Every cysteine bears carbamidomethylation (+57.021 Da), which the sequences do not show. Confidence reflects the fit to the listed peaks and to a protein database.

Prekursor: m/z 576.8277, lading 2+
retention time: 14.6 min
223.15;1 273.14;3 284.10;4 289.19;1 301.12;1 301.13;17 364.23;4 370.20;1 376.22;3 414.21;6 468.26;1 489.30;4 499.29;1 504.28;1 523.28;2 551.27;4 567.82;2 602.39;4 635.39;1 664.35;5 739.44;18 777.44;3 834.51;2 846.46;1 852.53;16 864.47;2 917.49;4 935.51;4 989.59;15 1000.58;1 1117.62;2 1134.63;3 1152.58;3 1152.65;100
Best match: YHIHIISAAK
Probability: 0.99
Mods: none
Calculated monoisotopic mass: 1151.6451 Da
Intensity explained: 91%
Backbone bonds with an ion: 8 of 9
From protein: Uncharacterized protein (Amuc_0513, B2UNY1)
Precursor neutral mass: 1151.641 Da
Specificity: one end was not made by the enzyme
Order not shown by the fragments: A9-K10
Identified fragments: 273.14 (a2), 289.19 (y3), 301.13 (b2), 364.23 (int. IHI), 376.22 (y4), 414.21 (b3), 468.26 (b8++), 489.30 (y5), 523.28 (a4), 551.27 (b4), 567.82 (precursor-H2O++), 602.39 (y6), 664.35 (b5), 739.44 (y7), 777.44 (b6), 834.51 (y8-H2O), 846.46 (b7-H2O), 852.53 (y8), 864.47 (b7), 917.49 (b8-H2O), 935.51 (b8), 989.59 (y9), 1152.65 (precursor)

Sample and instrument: Sample species: Akkermansia muciniphila ATCC BAA-835. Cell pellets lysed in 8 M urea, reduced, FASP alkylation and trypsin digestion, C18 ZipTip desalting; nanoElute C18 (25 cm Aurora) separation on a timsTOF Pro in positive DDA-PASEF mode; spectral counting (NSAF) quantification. The sample: strain: ATCC BAA-835; treatment: monoculture; medium: BHI base medium; material: cell pellet; time: 24 h. The protease used was trypsin. Source instrument: timsTOF Pro.